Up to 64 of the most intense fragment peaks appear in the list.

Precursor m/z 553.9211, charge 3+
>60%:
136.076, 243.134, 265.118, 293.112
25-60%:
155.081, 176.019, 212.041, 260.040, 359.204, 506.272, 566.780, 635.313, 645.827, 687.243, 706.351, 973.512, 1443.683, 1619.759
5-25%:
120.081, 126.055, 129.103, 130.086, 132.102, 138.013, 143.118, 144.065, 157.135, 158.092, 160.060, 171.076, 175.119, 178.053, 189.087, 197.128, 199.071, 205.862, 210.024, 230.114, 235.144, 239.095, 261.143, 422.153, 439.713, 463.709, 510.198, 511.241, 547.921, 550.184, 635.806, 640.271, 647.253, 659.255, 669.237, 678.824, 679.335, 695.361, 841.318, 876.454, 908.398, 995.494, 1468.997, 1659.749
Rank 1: no confident match

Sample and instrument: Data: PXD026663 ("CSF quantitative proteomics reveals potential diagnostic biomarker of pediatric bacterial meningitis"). Organism(s): Homo sapiens. Proteins were cut into peptides with trypsin. For these measurements the instrument was Q Exactive. Note that fragments of known charge are reported as if singly charged.